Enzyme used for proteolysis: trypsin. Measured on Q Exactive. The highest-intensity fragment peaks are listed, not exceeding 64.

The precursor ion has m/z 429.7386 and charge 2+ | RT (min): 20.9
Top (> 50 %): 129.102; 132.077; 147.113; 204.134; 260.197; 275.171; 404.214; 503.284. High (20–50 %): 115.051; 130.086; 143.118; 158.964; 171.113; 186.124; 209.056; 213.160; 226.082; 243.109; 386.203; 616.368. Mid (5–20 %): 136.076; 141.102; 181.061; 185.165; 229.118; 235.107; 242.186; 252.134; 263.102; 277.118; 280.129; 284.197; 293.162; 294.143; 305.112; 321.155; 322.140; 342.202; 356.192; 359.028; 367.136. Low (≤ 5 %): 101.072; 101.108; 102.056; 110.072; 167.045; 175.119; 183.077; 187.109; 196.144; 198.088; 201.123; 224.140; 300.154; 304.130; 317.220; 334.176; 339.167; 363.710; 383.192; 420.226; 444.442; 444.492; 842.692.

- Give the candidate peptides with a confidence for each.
  #1 NQLVEAGK, probability 0.99

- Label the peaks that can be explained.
    129.102 y1-H2O+
  275.171 y3+
  147.113 y1+
  503.284 y5+
  204.134 y2+
  404.214 y4+
  130.086 y1-NH3+
  386.203 y4-H2O+
  226.082 b2-NH3+
  616.368 y6+
  243.109 b2+
  213.160 LV internal
  186.124 y2-H2O+
  229.118 VE internal
  185.165 LV-CO internal
  356.192 b3+
  342.202 LVE internal
  201.123 VE-CO internal
  101.072 imm(Q)
  101.108 imm(K)
  363.710 y7-H2O++
  102.056 imm(E)
  187.109 y2-NH3+
  339.167 b3-NH3+
  300.154 VEA internal

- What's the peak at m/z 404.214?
  m/z 404.214 is identified as y4+, representing the last 4 residues (EAGK), charge 1+.

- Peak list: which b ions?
  b2 and b3.

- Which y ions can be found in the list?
  y1, y2, y3, y4, y5 and y6.

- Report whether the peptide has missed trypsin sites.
  No missed cleavages.